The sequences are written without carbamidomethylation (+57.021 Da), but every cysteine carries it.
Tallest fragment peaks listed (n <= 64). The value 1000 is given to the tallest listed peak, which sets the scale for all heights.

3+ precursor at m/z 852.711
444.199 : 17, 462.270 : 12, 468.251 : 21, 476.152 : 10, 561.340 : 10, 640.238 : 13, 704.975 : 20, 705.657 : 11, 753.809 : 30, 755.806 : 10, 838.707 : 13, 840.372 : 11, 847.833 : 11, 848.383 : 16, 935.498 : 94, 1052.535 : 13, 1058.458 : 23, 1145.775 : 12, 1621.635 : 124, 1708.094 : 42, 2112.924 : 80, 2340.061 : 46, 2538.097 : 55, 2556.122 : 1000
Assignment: TDLNPDNLQGGDDLDPNYVLSSR and a potassium ion in place of a proton (+37.956 Da), position not fixed by the fragments [toss-up, 40%]
Neutral mass: 2555.111 Da
Peak identities: 462.270: y4, 561.340: y5 +V, 935.498: y8 +PNY, 468.251: y8++, 2112.924: y19, 2340.061: y21 +LN, 1621.635: b15, 2556.122: precursor

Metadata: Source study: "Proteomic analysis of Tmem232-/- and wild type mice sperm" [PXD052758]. Sample source (organism): Mus musculus. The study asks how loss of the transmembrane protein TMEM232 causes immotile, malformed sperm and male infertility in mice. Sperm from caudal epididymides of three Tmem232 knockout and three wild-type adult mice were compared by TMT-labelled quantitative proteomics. Sample conditions: material: sperm from caudal epididymis; time: 8 weeks old; multiplexed genotypes: Tmem232 knockout and wild type. Digest: trypsin. For these measurements the instrument was timsTOF Pro. The peak lists were processed by MaxQuant, which moves fragments of known charge to their 1+ m/z.